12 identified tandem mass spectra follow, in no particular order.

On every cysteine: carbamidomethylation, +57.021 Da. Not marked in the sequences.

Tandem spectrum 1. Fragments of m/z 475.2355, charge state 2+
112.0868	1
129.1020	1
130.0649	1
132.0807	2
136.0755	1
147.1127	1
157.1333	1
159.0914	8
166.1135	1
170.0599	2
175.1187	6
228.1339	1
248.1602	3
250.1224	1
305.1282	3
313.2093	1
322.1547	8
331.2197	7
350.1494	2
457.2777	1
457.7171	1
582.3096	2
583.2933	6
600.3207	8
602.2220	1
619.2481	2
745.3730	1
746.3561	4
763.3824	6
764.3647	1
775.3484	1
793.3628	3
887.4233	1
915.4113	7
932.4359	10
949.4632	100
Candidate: WYGPDRR
Confidence: 0.98
Modified residues: none; Precursor error: -0.2 ppm; Backbone bonds with an ion: 4 of 6
Matched peaks: Imm-R-NH3 112.0868, Imm-Y 136.0755, Imm-W 159.0914, y1 175.1187, y2-H2O 313.2093, a2 322.1547, y2 331.2197, b2 350.1494, y5-H2O 582.3096, y5-NH3 583.2933, y5 600.3207, b5 619.2481, y6-H2O 745.3730, y6-NH3 746.3561, y6 763.3824, b6 775.3484, p 949.4632

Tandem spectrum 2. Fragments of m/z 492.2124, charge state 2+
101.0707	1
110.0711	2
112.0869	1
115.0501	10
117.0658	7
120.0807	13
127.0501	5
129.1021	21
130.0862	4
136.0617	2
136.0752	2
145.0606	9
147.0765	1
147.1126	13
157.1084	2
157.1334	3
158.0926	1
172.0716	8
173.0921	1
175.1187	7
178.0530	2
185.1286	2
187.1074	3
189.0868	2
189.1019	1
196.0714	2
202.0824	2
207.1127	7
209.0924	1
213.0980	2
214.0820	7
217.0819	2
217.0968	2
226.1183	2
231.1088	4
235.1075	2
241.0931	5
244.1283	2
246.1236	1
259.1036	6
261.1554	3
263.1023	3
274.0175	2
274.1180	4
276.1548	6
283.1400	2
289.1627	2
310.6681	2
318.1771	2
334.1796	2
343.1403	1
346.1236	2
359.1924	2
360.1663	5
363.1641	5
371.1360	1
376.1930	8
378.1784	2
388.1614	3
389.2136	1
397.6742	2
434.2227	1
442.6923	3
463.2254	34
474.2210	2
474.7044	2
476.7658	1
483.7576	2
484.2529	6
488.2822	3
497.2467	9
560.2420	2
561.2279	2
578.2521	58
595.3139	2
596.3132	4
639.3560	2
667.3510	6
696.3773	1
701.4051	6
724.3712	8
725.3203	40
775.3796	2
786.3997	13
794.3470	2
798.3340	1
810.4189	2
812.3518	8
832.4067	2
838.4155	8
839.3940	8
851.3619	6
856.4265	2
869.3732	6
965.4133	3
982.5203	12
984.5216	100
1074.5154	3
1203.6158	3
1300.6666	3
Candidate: GGGSFDSSNR
Confidence: 0.99
Modified residues: none; Precursor error: -0.2 ppm; Backbone bonds with an ion: 8 of 9; From protein: 29 kDa ribonucleoprotein A, chloroplastic (Q08935)
Matched peaks: Imm-R-NH3 112.0869, b2 115.0501, Imm-F 120.0807, y1-H2O 157.1084, y1-NH3 158.0926, b3 172.0716, y1 175.1187, int. GGS 202.0824, a4 231.1088, b4-H2O 241.0931, b4 259.1036, y2 289.1627, y6(2+) 363.1641, y3 376.1930, b5-H2O 388.1614, y7-H2O(2+) 397.6742, y4 463.2254, y5-H2O 560.2420, y5-NH3 561.2279, y5 578.2521, y6 725.3203, y7-H2O 794.3470, y7 812.3518, y8-H2O 851.3619, y8 869.3732

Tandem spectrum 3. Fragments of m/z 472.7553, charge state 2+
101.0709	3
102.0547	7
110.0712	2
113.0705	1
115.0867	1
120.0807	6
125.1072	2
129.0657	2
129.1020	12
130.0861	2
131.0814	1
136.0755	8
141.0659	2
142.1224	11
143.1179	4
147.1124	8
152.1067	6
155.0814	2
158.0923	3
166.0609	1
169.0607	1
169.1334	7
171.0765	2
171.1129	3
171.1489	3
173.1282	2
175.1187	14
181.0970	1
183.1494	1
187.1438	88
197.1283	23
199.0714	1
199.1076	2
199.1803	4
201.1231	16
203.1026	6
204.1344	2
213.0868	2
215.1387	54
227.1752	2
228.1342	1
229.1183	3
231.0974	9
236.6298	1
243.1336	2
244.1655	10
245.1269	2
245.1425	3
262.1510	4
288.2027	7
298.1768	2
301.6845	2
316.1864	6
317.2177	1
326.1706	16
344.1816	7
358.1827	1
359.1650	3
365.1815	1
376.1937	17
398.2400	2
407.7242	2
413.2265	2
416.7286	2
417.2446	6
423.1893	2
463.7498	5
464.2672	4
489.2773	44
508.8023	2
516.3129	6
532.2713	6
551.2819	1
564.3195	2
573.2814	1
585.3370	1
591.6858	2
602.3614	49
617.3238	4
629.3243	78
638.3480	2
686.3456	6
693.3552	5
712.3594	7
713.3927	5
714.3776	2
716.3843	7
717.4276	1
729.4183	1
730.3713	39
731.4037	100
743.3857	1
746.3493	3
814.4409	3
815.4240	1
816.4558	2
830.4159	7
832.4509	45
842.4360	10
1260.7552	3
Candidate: TLTPDELR
Confidence: 0.99
Modified residues: none; Precursor error: -1.5 ppm; Backbone bonds with an ion: 6 of 7; From protein: Small ribosomal subunit protein cS22 (LOC104244777, A0A1U7YIB5)
Matched peaks: Imm-E 102.0547, y1-NH3 158.0923, y1 175.1187, a2 187.1438, b2-H2O 197.1283, b2 215.1387, y2 288.2027, b3-H2O 298.1768, b3 316.1864, y7-H2O(2+) 413.2265, y3 417.2446, p-H2O(2+) 463.7498, y4 532.2713, y5 629.3243, y6-H2O 712.3594, y6 730.3713

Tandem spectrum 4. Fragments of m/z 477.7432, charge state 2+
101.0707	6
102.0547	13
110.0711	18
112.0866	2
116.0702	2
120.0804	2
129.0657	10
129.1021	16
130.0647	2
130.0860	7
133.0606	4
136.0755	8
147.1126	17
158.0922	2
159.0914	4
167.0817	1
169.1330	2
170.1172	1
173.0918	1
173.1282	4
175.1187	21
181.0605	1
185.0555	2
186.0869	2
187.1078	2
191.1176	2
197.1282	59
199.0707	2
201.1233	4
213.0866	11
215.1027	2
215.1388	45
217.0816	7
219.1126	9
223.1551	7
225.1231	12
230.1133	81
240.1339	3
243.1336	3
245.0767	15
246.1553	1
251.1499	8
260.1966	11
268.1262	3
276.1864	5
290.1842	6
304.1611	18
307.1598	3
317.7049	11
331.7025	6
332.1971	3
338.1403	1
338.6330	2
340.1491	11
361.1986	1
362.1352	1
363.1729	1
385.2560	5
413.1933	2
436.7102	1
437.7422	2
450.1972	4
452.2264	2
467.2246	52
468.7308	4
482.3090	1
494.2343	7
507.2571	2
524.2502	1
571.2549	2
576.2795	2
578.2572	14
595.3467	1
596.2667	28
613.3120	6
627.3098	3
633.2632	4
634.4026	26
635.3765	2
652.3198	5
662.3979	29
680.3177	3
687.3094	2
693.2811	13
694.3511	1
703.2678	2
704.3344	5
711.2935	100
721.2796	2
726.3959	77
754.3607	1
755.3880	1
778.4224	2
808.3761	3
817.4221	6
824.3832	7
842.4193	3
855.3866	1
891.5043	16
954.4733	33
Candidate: HLQDWQK
Confidence: 0.90
Modified residues: none; Precursor error: -0.1 ppm; Backbone bonds with an ion: 6 of 6
Matched peaks: Imm-Q 101.0707, Imm-H 110.0711, y1-H2O 129.1021, y1-NH3 130.0860, y1 147.1126, Imm-W 159.0914, a2 223.1551, b2 251.1499, b3-H2O 361.1986, p-H2O(2+) 468.7308, b4 494.2343, y4 576.2795, a5 652.3198, b5 680.3177, y5-NH3 687.3094, y5 704.3344, b6 808.3761, y6 817.4221, p 954.4733

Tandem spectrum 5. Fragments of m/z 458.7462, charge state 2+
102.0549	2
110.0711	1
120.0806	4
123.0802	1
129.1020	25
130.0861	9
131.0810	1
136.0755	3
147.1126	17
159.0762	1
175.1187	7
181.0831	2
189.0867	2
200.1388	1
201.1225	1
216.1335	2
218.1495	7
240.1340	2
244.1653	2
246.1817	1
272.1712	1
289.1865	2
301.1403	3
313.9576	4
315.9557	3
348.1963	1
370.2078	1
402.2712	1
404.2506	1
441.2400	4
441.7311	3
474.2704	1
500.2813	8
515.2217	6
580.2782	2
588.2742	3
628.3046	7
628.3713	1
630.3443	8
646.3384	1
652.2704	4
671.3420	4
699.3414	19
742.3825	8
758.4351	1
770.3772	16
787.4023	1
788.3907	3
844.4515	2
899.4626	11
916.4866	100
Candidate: NRDELAAK
Confidence: 0.99
Modified residues: none; Precursor error: +0.5 ppm; Backbone bonds with an ion: 5 of 7
Matched peaks: Imm-E 102.0549, y1-H2O 129.1020, y1-NH3 130.0861, y1 147.1126, y2-H2O 200.1388, y2-NH3 201.1225, y2 218.1495, y3 289.1865, y4 402.2712, b4 515.2217, b5 628.3046, y6 646.3384, a6 671.3420, b6 699.3414, a7 742.3825, b7 770.3772, p 916.4866

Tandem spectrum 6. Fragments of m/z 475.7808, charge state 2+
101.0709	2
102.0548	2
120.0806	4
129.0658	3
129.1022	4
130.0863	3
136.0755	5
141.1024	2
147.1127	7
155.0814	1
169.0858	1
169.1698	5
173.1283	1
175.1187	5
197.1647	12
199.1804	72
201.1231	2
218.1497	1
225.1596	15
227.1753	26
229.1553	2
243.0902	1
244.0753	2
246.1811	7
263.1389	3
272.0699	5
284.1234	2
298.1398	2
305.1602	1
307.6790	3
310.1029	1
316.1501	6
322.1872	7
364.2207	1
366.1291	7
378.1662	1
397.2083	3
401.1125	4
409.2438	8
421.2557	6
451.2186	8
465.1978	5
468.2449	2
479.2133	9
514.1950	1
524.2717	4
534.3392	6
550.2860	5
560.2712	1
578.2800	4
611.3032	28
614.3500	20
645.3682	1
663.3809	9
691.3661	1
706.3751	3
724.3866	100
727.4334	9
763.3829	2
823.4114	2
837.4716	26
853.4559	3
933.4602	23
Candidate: LLLSDYVK
Confidence: 0.99
Modified residues: none; Precursor error: -1.5 ppm; Backbone bonds with an ion: 7 of 7
Matched peaks: y1-H2O 129.1022, y1-NH3 130.0863, Imm-Y 136.0755, y1 147.1127, int. LS-CO 173.1283, a2 199.1804, int. LS 201.1231, b2 227.1753, y2-NH3 229.1553, y2 246.1811, int. YV 263.1389, int. LSD-H2O 298.1398, int. LSD 316.1501, int. SDY 366.1291, int. DYV 378.1662, y3 409.2438, int. SDYV 465.1978, int. LSDY 479.2133, y4 524.2717, y5 611.3032, y6-H2O 706.3751, y6 724.3866, y7 837.4716

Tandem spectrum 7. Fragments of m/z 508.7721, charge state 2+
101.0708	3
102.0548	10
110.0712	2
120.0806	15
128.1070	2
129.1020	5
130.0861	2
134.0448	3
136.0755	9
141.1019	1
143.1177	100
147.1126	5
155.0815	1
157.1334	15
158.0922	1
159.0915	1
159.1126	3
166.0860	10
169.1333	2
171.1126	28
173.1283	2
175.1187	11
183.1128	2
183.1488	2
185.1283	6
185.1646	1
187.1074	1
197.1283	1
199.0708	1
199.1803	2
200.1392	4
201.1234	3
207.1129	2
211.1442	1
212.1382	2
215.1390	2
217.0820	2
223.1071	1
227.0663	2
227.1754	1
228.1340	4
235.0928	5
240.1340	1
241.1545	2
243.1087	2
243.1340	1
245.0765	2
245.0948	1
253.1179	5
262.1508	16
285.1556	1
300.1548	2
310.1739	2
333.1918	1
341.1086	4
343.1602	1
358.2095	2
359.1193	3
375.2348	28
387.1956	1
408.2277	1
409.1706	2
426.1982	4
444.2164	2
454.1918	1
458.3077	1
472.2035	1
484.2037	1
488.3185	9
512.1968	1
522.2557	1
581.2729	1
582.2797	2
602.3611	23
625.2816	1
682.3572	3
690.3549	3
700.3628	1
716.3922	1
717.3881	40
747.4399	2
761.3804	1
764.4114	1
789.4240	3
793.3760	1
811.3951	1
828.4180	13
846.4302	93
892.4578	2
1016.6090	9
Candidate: GIEDNILSR
Confidence: 0.99
Modified residues: none; Precursor error: -0.2 ppm; Backbone bonds with an ion: 7 of 8
Matched peaks: Imm-E 102.0548, a2 143.1177, y1-NH3 158.0922, b2 171.1126, int. LS-CO 173.1283, y1 175.1187, int. LS-H2O 183.1128, int. IL-CO 199.1803, int. NI-CO 200.1392, int. LS 201.1234, int. IE-CO 215.1390, int. ED-CO 217.0820, int. ED-H2O 227.0663, int. IL 227.1754, int. NI 228.1340, int. IE 243.1340, int. ED 245.0765, y2 262.1508, b3 300.1548, int. EDN-H2O 341.1086, int. DNI 343.1602, y3-NH3 358.2095, int. EDN 359.1193, y3 375.2348, int. IEDN 472.2035, y4 488.3185, b5-NH3 512.1968, y5 602.3611, b6-NH3 625.2816, y6-NH3 700.3628, y6 717.3881, y7-H2O 828.4180, y7 846.4302

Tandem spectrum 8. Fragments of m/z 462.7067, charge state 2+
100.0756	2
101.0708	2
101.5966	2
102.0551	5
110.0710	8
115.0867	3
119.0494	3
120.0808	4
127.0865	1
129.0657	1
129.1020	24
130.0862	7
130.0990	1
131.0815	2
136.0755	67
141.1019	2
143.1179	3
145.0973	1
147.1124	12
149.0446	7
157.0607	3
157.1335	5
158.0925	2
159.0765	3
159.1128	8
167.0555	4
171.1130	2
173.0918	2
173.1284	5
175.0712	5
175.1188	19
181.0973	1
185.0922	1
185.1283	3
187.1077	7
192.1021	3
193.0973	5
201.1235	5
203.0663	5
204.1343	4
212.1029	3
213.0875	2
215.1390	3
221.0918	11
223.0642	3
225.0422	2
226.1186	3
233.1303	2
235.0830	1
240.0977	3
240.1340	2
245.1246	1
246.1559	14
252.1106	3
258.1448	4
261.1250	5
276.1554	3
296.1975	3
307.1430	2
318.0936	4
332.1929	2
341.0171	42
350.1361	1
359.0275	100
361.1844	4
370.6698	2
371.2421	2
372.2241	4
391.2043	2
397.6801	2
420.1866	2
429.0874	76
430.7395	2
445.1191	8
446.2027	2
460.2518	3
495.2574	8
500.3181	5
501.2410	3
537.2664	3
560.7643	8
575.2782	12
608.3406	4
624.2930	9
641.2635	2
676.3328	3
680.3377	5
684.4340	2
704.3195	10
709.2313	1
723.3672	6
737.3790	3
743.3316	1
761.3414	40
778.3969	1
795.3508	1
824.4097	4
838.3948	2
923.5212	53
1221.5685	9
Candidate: YGEDVDAR
Confidence: 0.99
Modified residues: none; Precursor error: +0.4 ppm; Backbone bonds with an ion: 7 of 7
Matched peaks: Imm-E 102.0551, Imm-Y 136.0755, y1-NH3 158.0925, y1 175.1188, a2 193.0973, b2 221.0918, y2 246.1559, b3 350.1361, y3 361.1844, y4 460.2518, y5 575.2782, y6 704.3195, y7-H2O 743.3316, y7 761.3414

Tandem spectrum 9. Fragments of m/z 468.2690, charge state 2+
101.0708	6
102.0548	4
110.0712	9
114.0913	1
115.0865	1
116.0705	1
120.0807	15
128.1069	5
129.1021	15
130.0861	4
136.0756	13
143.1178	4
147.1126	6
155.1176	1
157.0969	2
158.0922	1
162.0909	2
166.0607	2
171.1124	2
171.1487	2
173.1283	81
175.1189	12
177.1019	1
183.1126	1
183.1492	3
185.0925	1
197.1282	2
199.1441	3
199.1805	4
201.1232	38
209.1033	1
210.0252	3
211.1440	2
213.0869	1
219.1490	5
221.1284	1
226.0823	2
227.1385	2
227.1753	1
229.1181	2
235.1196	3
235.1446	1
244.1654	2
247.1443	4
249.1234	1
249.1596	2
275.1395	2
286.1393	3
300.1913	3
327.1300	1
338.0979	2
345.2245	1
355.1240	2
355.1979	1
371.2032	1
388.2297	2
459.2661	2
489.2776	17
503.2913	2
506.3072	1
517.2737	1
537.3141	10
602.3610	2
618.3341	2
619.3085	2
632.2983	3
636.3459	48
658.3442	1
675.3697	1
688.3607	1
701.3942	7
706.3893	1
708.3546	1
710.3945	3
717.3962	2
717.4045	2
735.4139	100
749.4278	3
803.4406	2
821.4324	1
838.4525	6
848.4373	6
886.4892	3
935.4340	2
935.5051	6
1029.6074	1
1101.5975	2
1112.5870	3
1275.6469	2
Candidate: TVVFTNVR
Confidence: 0.99
Modified residues: none; Precursor error: -0.2 ppm; Backbone bonds with an ion: 5 of 7
Matched peaks: Imm-F 120.0807, y1-NH3 158.0922, int. VV-CO 171.1487, a2 173.1283, y1 175.1189, b2-H2O 183.1126, int. VV 199.1441, b2 201.1232, int. VF-CO 219.1490, int. FT-CO 221.1284, int. VF 247.1443, int. FT 249.1234, b3 300.1913, y3-NH3 371.2032, y3 388.2297, p-H2O(2+) 459.2661, y4 489.2776, y5-H2O 618.3341, y5 636.3459, y6-H2O 717.4045, y6 735.4139

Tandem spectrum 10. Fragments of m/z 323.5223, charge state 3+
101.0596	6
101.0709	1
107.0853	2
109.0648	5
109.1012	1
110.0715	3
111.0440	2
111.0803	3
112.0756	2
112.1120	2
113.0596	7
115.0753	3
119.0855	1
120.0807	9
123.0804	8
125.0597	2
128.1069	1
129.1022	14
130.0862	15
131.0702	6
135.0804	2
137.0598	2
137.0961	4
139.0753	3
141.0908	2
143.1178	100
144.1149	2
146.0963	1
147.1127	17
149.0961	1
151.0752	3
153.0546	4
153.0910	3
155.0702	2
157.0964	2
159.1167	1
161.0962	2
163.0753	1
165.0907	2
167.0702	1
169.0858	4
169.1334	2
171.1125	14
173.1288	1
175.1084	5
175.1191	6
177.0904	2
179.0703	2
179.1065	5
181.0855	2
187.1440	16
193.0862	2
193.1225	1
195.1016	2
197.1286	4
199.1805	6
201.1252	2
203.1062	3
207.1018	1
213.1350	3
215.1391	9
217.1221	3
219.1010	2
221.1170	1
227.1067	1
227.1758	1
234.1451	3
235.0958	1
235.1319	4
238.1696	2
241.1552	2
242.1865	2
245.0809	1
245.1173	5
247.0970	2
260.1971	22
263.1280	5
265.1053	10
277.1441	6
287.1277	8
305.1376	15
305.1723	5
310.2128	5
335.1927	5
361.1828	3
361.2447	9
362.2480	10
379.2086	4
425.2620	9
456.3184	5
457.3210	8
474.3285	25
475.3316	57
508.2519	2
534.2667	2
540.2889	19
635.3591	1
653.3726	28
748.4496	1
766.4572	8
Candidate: TTLLDHIR
Confidence: 0.90
Modified residues: none; Precursor error: -0.0 ppm; Backbone bonds with an ion: 5 of 7
Matched peaks: Imm-H 110.0715, a2 175.1084, y1 175.1191, y3(2+) 213.1350, y3 425.2620, y4 540.2889, y5-H2O 635.3591, y5 653.3726, y6-H2O 748.4496, y6 766.4572

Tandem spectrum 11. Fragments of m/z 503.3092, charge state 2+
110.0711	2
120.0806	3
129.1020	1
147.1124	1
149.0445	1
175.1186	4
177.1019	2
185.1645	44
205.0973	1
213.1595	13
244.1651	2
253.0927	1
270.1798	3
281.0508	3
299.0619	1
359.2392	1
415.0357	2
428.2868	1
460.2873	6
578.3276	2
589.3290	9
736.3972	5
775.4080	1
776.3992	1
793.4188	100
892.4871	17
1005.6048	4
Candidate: HDLVLPALK
Confidence: 0.90
Modified residues: none; Precursor error: +2.0 ppm; Backbone bonds with an ion: 3 of 8
Matched peaks: Imm-H 110.0711, y1-H2O 129.1020, y1 147.1124, b2 253.0927, y4 428.2868, b5 578.3276, p 1005.6048

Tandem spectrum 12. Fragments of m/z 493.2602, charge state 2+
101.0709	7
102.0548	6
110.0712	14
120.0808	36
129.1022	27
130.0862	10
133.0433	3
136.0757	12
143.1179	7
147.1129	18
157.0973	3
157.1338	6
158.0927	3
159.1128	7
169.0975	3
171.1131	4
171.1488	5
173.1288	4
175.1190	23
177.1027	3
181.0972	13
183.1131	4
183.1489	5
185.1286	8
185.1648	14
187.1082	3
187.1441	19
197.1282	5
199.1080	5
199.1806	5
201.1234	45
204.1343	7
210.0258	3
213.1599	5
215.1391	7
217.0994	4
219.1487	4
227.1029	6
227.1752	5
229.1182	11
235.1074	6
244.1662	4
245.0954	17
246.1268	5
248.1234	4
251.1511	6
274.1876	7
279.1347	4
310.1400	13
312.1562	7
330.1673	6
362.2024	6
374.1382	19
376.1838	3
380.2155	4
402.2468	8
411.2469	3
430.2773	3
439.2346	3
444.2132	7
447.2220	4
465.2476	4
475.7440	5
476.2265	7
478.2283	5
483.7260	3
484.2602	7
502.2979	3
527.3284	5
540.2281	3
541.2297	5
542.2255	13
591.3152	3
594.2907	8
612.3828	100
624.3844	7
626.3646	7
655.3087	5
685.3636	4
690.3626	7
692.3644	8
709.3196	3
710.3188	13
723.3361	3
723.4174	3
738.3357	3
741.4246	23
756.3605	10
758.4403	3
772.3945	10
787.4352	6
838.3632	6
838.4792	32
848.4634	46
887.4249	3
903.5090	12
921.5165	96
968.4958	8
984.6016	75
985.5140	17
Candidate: M(ox)PEPIQVR
Confidence: 0.99
Modified residues: oxidation on M1; Precursor error: -0.4 ppm; Backbone bonds with an ion: 6 of 7
Matched peaks: Imm-Q 101.0709, Imm-E 102.0548, y1-NH3 158.0927, y1 175.1190, b2-CH4SO 181.0972, a2 217.0994, b2 245.0954, y2 274.1876, b3-CH4SO 310.1400, b3 374.1382, y3 402.2468, p-H2O(2+) 484.2602, y5 612.3828, y6-H2O 723.4174, y6 741.4246, y7 838.4792, p 985.5140

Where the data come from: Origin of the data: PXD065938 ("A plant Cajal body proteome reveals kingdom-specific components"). Sampled organism(s): Nicotiana benthamiana. Proteins were digested with trypsin. Fragment m/z values are singly charged equivalents where a charge could be assigned, and as recorded otherwise.